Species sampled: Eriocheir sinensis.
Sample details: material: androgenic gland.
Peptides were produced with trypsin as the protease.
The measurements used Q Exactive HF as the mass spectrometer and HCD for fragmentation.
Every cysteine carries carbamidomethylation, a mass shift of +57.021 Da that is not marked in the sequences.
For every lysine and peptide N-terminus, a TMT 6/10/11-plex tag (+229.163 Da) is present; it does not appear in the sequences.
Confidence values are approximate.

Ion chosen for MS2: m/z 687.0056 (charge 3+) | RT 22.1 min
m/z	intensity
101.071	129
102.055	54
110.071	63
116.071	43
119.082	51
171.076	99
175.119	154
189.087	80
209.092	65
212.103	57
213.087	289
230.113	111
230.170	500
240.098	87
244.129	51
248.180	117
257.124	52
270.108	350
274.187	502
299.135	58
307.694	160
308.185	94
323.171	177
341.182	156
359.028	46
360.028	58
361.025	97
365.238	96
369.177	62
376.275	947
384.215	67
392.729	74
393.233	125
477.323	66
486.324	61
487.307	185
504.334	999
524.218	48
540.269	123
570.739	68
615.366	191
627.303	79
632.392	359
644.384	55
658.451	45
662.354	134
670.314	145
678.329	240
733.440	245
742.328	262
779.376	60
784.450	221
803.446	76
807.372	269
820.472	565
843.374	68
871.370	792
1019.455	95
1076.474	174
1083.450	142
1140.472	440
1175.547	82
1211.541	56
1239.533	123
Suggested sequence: YM[Oxidation]SDEPDGVSTQQK, probability 99%
Modified residues: oxidation on M2; Chemical formula: C81[13C]8H141N19[15N]2O32S; Cleavages seen: 12 of 13; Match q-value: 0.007; Precursor neutral mass: 2057.995 Da; Peptide ends: one end was not made by the enzyme
Matched peaks: imm(Q) (101.071); imm(E) (102.055); internal-ST-H2O (171.076); internal-ST (189.087); internal-TQ-H2O (212.103); internal-PD (213.087); internal-TQ (230.113); whole tag (230.170); internal-GVS (244.129); internal-QQ (257.124); internal-PDG (270.108); y_3-NH3++ (308.185); a_1 (365.238); internal-PDGV (369.177); y_1 (376.275); b_1 (393.233); y_2-H2O (486.324); y_2-NH3 (487.307); y_2 (504.334); b_2 (540.269); y_3-NH3 (615.366); b_3 (627.303); y_3 (632.392); b_4-CH4SO (678.329); y_4 (733.440); b_4 (742.328); y_5-NH3 (803.446); b_5-CH4SO (807.372); y_5 (820.472); a_5 (843.374); b_5 (871.370); b_7-CH4SO (1019.455); b_8-CH4SO (1076.474); b_7 (1083.450); b_8 (1140.472); b_9-CH4SO (1175.547); a_9 (1211.541); b_9 (1239.533)